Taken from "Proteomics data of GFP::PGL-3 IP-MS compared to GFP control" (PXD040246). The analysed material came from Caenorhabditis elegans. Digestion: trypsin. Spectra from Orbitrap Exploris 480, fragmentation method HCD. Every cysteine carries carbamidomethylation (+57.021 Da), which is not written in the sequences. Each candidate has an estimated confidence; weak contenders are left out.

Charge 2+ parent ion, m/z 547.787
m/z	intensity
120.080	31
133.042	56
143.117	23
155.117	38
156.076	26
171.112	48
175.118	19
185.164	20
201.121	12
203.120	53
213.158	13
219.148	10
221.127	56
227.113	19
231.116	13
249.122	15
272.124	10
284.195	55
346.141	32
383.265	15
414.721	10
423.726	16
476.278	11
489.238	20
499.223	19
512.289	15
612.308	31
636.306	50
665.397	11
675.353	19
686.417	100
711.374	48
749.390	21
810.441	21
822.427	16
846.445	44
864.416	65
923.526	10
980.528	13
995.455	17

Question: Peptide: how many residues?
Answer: The peptide has 9 residues.

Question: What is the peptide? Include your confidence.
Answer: TFCPITSLR (very high)

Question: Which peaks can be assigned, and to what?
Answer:
y6 686.417
a2 221.127
Imm-C(cam) 133.042
y7 846.445
Imm-F 120.080
y1 175.118
y7(2+) 423.726
b2 249.122
y4 476.278
y7-H2O(2+) 414.721

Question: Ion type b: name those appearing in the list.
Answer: b2.

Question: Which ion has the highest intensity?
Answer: The peak at m/z 686.417 belongs to y6, i.e. the last 6 residues (PITSLR), charge 1+.

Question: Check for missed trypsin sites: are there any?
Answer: Zero.

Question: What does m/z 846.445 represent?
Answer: What appears at m/z 846.445 is y7, namely the last 7 residues (CPITSLR), charge 1+.